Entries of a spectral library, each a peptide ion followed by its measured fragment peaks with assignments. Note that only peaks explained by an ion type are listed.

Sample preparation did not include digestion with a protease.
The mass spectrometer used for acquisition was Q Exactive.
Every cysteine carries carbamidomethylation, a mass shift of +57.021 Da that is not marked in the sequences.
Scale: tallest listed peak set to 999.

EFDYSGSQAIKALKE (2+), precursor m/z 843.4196
242.186 126 internal IK
249.123 959 a2
251.103 382 internal YS
259.107 679 b2-H2O
276.156 844 y2
344.157 195 internal GSQA
374.135 999 b3-H2O
389.240 196 y3
392.144 406 b3
441.322 135 internal KALK
441.772 119 y8-H2O 2+
460.276 363 y4
588.370 721 y5
624.228 173 b5-H2O
701.456 227 y6
772.495 171 y7
987.571 159 y9
1044.610 727 y10
1131.640 775 y11
1294.703 261 y12
1297.605 190 b12
1409.723 216 y13
1410.702 504 b13
Assignment confidence: 0.99

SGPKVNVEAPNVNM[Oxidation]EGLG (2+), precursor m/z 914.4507
189.124 27 y2
212.103 181 internal PN
226.155 235 internal PK
262.086 200 internal NM[Oxidation]
277.086 137 internal M[Oxidation]E
283.178 48 internal GPK
311.172 123 internal PNV
334.107 71 internal M[Oxidation]EG
370.209 67 b4
391.129 137 internal NM[Oxidation]E
425.215 124 internal PNVN
447.191 39 internal M[Oxidation]EGL
448.150 202 internal NM[Oxidation]EG
451.266 53 b5-H2O
469.277 205 b5
538.339 46 internal PKVNV
572.251 61 internal PNVNM[Oxidation]
583.320 218 b6
596.820 112 b12 2+
636.265 52 y6
682.388 260 b7
701.292 71 internal PNVNM[Oxidation]E
727.359 65 b14 2+
793.418 52 b8-H2O
811.432 349 b8
864.458 150 b9-H2O
882.470 999 b9
946.433 347 y9
1093.566 172 b11
1192.634 317 b12
1306.676 175 b13
Assignment confidence: 0.99